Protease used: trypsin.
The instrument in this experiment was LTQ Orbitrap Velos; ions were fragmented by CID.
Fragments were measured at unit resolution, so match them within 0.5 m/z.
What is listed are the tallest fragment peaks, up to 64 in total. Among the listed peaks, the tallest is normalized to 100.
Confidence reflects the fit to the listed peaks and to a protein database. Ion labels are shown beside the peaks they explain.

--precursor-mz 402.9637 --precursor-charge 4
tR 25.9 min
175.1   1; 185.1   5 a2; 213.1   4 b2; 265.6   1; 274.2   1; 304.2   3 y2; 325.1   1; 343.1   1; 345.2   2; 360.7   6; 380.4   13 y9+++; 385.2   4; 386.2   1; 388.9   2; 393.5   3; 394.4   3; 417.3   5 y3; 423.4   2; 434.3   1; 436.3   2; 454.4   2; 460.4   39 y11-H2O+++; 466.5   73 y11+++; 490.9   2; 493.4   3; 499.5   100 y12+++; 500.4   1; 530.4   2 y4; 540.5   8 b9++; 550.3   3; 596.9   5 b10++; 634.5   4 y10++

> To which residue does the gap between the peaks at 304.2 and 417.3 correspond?
Difference 113.1, in line with leucine or isoleucine (L/I) (residue mass 113.1).

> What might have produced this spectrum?
IVEEGRHEELLER
Confidence: 99%
Other possibilities: -

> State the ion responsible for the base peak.
m/z: 499.5 | Ion: y12+++ | Description: the last 12 residues (VEEGRHEELLER), charge 3+

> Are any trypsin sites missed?
The missed-cleavage count is 1, with no cut after R6.

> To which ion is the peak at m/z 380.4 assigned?
Assignment for m/z 380.4: y9+++, i.e. the last 9 residues (GRHEELLER), charge 3+.

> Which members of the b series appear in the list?
b2, b9 and b10.